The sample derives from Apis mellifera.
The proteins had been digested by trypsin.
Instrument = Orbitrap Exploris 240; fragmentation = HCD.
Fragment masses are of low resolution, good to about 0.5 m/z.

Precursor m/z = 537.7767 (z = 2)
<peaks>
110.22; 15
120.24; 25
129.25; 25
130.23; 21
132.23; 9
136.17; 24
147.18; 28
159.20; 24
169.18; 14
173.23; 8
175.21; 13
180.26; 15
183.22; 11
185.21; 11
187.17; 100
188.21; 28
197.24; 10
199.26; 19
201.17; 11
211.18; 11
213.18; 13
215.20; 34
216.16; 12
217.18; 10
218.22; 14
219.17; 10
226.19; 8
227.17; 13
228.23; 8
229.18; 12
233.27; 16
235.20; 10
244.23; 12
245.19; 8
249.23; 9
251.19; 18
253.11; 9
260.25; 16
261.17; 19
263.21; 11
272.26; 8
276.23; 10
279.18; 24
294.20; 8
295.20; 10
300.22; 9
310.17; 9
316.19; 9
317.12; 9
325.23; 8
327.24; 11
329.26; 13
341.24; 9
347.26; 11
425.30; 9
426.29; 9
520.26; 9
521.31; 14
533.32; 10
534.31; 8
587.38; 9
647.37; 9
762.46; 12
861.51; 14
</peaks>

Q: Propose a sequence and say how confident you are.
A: DVVDLWEAK
Confidence in the match: 0.99

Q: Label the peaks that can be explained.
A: 129.25 = y1-H2O, 147.18 = y1, 159.20 = immonium W, 187.17 = a2, 197.24 = b2-H2O, 201.17 = y2-NH3, 215.20 = b2, 218.22 = y2, 329.26 = y3-H2O, 347.26 = y3, 533.32 = y4

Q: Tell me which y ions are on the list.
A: y1, y2, y3 and y4.

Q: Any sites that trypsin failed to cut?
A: No, none.

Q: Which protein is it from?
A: ER membrane protein complex subunit 2 (411882, A0A7M7H509), residues 30 to 38.

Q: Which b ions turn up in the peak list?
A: b2.